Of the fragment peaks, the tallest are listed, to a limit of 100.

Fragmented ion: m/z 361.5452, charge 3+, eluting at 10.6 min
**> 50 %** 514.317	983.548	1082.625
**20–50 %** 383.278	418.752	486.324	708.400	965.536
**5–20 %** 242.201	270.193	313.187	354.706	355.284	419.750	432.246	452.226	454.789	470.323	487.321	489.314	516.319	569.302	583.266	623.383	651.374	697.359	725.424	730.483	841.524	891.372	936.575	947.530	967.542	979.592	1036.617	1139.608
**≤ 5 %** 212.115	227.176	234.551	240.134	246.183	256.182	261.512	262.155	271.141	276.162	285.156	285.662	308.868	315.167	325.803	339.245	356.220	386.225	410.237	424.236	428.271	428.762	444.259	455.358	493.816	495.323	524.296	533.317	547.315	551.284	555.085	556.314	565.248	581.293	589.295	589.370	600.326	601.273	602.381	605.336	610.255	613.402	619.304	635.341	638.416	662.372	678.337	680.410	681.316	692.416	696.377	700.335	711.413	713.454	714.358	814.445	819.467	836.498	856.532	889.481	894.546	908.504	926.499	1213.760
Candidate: RLLMHGKEV
Reliability: 99%
Modifications: none
Theoretical neutral mass: 1081.6066 Da
Mass error: +6.6 ppm
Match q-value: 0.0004
Observed mass: 1081.614 Da
Order not fixed by the main ion series: none
Ions assigned:
ion	m/z
a(2)	242.201
b(2)	270.193
y(5)(2+)	285.156
GKE internal	315.167
b(6)(2+)	354.706
a(3)	355.284
b(3)	383.278
b(7)-NH3(2+)	410.237
b(7)(2+)	418.752
y(4)	432.246
HGKE internal	452.226
a(4)	486.324
a(4) M+1	487.321
b(4)	514.317
y(5)-H2O	551.284
y(5)	569.302
a(5)	623.383
b(5)	651.374
a(6)	680.410
y(6)	700.335
b(6)	708.400
b(7)-NH3	819.467
b(7)	836.498
y(8)-H2O	908.504
y(8)	926.499
b(8)-H2O	947.530
b(8)	965.536
precursor	1082.625

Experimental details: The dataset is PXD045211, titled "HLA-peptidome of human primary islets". Organism(s): Homo sapiens. Sample details: material: pancreatic islets; clinical group: non-diabetic donor; treatment: none (untreated); extract: HLA class I-bound peptides (W6/32 immunoprecipitation). Digestion enzyme: none used. MS/MS acquired on timsTOF SCP.